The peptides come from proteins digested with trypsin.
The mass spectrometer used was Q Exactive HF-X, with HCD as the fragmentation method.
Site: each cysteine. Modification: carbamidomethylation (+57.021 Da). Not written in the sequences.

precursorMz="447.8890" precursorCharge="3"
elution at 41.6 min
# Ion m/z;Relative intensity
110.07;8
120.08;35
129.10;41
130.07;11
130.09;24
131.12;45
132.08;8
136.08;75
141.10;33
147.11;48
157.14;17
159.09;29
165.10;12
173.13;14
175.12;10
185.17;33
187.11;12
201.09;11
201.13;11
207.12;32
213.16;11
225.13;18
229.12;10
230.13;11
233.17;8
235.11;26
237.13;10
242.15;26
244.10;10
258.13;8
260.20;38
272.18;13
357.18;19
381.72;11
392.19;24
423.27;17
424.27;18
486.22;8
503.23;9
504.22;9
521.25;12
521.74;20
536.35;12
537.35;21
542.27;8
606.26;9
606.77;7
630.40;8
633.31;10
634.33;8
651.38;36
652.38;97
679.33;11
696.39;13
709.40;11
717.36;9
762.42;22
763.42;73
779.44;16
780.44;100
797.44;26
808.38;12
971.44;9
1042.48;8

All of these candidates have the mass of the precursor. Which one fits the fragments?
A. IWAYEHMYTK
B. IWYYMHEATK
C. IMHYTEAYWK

A
The matched b and y ions number 8 for A, 3 for B and 1 for C.

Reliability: high, 99%
Fragment annotation:
m/z 136.08: immonium Y
m/z 147.11: y1
m/z 129.10: y1-H2O
m/z 159.09: immonium W
m/z 130.09: y1-NH3
m/z 521.74: y8 2+
m/z 272.18: a2
m/z 808.38: y6
m/z 679.33: y5
m/z 971.44: y7
m/z 1042.48: y8
m/z 110.07: immonium H
m/z 542.27: y4
m/z 486.22: y7 2+
Probable second peptide in the scan: IQDLYLK (2+, m/z 446.77): b2 242.15, y2 260.20, b3 357.18, y3 423.27, y4 536.35, y5 651.38, y6 779.44